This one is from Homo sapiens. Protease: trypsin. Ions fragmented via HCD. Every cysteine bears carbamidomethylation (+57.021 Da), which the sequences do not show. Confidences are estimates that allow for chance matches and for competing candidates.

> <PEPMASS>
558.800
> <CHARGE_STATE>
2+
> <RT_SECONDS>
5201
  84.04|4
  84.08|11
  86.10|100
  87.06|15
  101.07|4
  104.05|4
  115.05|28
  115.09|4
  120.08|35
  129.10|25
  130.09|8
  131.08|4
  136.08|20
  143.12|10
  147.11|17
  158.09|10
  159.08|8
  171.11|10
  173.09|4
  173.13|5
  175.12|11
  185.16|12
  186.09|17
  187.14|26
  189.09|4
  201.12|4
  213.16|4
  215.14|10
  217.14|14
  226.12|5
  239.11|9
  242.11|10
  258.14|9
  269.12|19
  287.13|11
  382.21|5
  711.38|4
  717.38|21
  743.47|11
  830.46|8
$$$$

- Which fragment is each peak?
  - 147.11: y1
- 717.38: y6
- 830.46: y7
- 115.05: b1
- 186.09: b2
- 287.13: b3
- 129.10: y1-H2O
- 130.09: y1-NH3
- 258.14: y2-H2O
- 269.12: b3-H2O
- 382.21: b4-H2O
- 87.06: a1
- 158.09: a2
- 173.09: internal AT
- 187.14: internal TL-CO
- 215.14: internal TL
- 84.04: Imm-E-H2O
- 84.08: Imm-K-NH3
- 86.10: Imm-L/I
- 101.07: Imm-Q

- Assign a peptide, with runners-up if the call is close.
  * (carb)-AATLAQELEK, probability 99%

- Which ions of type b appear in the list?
  b1, b2 and b3.

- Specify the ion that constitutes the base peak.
  Assignment for m/z 86.10: Imm-L/I, i.e. the immonium ion of leucine or isoleucine.

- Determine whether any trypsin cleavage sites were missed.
  Zero missed sites.